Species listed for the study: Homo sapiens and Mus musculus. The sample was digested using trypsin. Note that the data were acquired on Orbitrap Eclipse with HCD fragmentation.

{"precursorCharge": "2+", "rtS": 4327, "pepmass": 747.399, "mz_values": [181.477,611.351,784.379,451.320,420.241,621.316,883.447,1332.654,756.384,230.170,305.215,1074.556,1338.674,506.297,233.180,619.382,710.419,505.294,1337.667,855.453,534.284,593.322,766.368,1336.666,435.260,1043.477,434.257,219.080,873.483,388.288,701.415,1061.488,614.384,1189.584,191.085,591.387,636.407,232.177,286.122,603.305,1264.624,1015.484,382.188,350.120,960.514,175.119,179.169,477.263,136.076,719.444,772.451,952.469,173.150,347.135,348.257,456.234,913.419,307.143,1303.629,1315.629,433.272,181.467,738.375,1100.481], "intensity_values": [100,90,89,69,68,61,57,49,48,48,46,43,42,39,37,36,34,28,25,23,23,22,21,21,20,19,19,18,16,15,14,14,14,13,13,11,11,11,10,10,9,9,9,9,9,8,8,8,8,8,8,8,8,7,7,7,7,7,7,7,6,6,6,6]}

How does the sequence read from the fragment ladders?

Precursor record: m/z 747.399 | charge 2+ | neutral mass 1492.783 Da.

y ions, from the C-terminus, starting at water plus a proton (19.018):
y1 451.320: +432.302 = K(+304.21)
y2 611.351: +160.031 = C(+57.02)
y3 710.419: +99.068 = V
y4 873.483: +163.064 = Y
y5 960.514: +87.031 = S
y(n) 1074.556: +114.042 = tentatively N, or G + G
Subtracting the last y ion from MH+: 419.23 = D with the terminal +304.21

Stepping through the b ions from the N-terminus, beginning from a proton (1.007):
b1 420.241: +419.234 = D with the terminal +304.21
b2 477.263: +57.022 = G
b3 534.284: +57.021 = G
b4 621.316: +87.032 = S
b5 784.379: +163.063 = Y
b6 883.447: +99.068 = V
b7 1043.477: +160.030 = C(+57.02)
Difference between MH+ less water and the last b ion: 432.30 = K(+304.21)

The assignment is [+304.2071]-DGGSYVC[+57.0215]K[+304.2071], and calculation gives its mass as 1492.784 Da.

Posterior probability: 0.99
Fragment ions: 136.076 is immonium Y, 305.215 is tag ion, 420.241 is b1, 451.320 is y1, 477.263 is b2, 534.284 is b3, 593.322 is a4, 603.305 is b4-H2O, 611.351 is y2, 621.316 is b4, 710.419 is y3, 756.384 is a5, 766.368 is b5-H2O, 784.379 is b5, 855.453 is a6, 873.483 is y4, 883.447 is b6, 960.514 is y5, 1015.484 is a7, 1043.477 is b7, 1074.556 is y7